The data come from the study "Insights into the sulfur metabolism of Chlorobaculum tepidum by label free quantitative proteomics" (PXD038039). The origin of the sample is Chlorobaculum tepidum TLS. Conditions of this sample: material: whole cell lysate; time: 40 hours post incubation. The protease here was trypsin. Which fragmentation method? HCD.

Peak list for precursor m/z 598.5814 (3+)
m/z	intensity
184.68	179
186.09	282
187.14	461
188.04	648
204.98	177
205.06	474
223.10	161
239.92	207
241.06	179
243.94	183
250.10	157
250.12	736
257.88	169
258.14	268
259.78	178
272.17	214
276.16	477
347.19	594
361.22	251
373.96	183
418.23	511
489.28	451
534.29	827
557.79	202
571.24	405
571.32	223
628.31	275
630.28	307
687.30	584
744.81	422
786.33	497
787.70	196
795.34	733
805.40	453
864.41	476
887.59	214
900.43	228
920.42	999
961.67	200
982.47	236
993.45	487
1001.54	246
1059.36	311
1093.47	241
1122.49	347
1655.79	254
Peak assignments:
m/z 276.16: y2
m/z 347.19: y3
m/z 418.23: y4
m/z 864.41: y7
m/z 993.45: y8
m/z 1122.49: y9
m/z 630.28: y10^2
m/z 687.30: y12^2
m/z 744.81: y13^2
m/z 795.34: y14^2
m/z 205.06: b2
m/z 258.14: y2-H2O
m/z 786.33: y14-H2O^2
Suggested sequence: GM[Oxidation]TDGGHEEDW[Dioxidation]IAAEK
Estimated probability: 0.85
Other candidates: anything else, probability 0.15
PTMs: oxidation on M2 and dioxidation on W11
Intensity explained: 37%
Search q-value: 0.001
From protein: DUF2934 domain-containing protein (CT1201, Q8KD53)
Protein positions: 92-107